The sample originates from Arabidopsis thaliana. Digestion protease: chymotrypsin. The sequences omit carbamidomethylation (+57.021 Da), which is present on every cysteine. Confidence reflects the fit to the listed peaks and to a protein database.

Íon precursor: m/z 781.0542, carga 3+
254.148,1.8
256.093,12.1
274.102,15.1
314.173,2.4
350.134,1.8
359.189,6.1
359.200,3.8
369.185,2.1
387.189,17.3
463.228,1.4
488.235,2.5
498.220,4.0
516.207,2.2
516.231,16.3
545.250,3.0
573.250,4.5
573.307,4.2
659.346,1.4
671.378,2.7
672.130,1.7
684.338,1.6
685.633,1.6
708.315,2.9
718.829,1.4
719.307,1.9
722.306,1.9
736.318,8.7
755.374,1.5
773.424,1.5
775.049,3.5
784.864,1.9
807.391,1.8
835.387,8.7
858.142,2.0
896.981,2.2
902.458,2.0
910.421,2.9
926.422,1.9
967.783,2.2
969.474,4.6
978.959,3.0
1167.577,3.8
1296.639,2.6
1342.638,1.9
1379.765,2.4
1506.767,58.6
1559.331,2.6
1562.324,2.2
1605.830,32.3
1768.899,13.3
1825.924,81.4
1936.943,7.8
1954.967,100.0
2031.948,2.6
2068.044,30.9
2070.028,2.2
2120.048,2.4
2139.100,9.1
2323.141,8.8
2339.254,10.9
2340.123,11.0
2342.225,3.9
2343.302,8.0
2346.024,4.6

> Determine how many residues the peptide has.
The peptide is 23 residues long.

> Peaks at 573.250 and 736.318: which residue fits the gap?
They sit 163.068 apart, and that matches tyrosine (Y) (residue mass 163.063).

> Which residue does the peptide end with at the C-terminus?
Residue: leucine or isoleucine (L/I).

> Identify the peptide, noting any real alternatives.
  DSAIEGYVPLQ(deam)HGAETVGNRGGL [fairly high, 95%]

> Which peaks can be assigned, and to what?
* 256.093 = b3-H2O
* 274.102 = b3
* 314.173 = internal AIE
* 350.134 = internal EGY
* 387.189 = b4
* 488.235 = a5
* 498.220 = b5-H2O
* 516.231 = b5
* 573.250 = b6
* 573.307 = y6
* 736.318 = b7
* 773.424 = y8
* 775.049 = parent-H2O 3+
* 784.864 = b15 2+
* 807.391 = a8
* 835.387 = b8
* 902.458 = y9
* 969.474 = y19-NH3 2+
* 1167.577 = y12
* 1296.639 = y13
* 1506.767 = y15
* 1605.830 = y16
* 1768.899 = y17
* 1825.924 = y18
* 1936.943 = y19-H2O
* 1954.967 = y19
* 2068.044 = y20
* 2139.100 = y21